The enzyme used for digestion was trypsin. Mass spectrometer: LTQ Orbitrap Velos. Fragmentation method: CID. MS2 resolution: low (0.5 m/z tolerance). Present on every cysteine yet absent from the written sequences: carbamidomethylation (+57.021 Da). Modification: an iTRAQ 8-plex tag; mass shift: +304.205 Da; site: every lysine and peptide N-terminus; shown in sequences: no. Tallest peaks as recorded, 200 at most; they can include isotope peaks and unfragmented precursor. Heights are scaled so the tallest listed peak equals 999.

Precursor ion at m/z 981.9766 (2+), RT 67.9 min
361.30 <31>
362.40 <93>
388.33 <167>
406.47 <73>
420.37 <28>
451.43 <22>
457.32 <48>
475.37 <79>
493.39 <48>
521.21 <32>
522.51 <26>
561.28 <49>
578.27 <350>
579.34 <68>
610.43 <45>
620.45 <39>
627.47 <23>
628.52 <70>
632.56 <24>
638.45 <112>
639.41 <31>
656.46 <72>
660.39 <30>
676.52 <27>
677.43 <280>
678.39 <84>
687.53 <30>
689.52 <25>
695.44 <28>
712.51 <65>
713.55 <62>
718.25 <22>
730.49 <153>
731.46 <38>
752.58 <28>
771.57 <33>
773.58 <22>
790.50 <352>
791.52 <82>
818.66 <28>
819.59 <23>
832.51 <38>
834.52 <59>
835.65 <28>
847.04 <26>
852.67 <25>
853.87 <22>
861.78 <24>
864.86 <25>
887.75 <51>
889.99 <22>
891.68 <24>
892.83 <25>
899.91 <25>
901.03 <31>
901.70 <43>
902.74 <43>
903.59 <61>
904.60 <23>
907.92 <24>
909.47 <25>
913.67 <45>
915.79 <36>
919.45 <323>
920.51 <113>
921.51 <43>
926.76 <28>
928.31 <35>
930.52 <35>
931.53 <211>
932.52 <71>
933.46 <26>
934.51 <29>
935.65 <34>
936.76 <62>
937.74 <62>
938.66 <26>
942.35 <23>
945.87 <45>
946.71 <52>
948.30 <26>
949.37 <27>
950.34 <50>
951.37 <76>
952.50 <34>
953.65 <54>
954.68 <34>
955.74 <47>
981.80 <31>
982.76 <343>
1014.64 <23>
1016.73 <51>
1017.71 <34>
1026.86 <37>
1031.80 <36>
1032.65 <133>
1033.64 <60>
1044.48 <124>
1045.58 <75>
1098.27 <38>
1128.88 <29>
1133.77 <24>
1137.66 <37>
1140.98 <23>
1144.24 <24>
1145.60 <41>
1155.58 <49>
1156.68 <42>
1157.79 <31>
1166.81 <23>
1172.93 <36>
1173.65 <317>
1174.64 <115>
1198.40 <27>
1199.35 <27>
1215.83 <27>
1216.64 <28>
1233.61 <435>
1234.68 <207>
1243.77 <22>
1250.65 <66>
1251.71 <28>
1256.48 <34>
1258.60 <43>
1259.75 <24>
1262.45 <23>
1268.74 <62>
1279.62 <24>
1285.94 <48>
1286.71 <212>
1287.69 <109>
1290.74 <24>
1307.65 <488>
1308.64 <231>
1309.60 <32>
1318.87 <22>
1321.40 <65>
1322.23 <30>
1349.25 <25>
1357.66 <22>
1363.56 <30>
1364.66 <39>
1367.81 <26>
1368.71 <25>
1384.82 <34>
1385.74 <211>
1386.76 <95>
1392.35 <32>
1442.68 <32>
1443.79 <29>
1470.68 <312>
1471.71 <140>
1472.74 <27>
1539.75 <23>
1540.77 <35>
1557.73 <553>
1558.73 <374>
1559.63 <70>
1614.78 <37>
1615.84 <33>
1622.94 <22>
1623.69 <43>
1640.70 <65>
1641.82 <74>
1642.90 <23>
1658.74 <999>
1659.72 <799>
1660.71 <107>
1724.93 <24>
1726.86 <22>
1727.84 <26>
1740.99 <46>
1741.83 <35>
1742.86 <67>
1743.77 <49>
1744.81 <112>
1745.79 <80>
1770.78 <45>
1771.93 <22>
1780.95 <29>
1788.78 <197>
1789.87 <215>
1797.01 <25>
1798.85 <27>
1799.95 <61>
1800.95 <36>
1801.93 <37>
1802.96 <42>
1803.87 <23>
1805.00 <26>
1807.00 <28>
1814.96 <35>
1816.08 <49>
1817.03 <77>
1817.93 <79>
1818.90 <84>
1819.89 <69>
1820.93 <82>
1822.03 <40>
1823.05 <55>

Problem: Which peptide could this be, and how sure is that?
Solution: TSYGW[Dioxidation]IEIVGCADR
Reliability: fairly high

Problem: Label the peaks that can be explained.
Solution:
- y3+, 361.30
- y4+, 521.21
- y5+, 578.27
- y6+, 677.43
- y7+, 790.50
- y8+, 919.45
- y9+, 1032.65
- y10+, 1250.65
- y11+, 1307.65
- y12+, 1470.68
- y13+, 1557.73
- b2+, 493.39
- b3+, 656.46
- b5+, 931.53
- b6+, 1044.48
- b7+, 1173.65
- b8+, 1286.71
- b9+, 1385.74
- b13+, 1788.78
- y5-NH3+, 561.28
- y10-NH3+, 1233.61
- y13-H2O+, 1539.75
- b2-H2O+, 475.37
- b3-H2O+, 638.45
- b4-H2O+, 695.44
- b7-H2O+, 1155.58
- b8-H2O+, 1268.74
- b9-H2O+, 1367.81
- y5+ M+1, 579.34
- b3-H2O+ M+1, 639.41
- y6+ M+1, 678.39
- y7+ M+1, 791.52
- y8+ M+1, 920.51
- b5+ M+1, 932.52
- y9+ M+1, 1033.64
- b6+ M+1, 1045.58
- b7-H2O+ M+1, 1156.68
- b7+ M+1, 1174.64
- y10-NH3+ M+1, 1234.68
- y10+ M+1, 1251.71
- b8+ M+1, 1287.69
- y11+ M+1, 1308.64
- b9-H2O+ M+1, 1368.71
- b9+ M+1, 1386.76
- y12+ M+1, 1471.71
- y13+ M+1, 1558.73
- b13+ M+1, 1789.87

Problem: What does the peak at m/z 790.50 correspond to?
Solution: m/z 790.50 is assigned as y7+, that is, the last 7 residues (IVGCADR), charge 1+.

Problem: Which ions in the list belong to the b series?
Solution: b2, b3, b5, b6, b7, b8, b9 and b13.

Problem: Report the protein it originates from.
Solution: Glycine--tRNA ligase (Gars1, Q5I0G4, Rattus norvegicus), residues 440 to 453.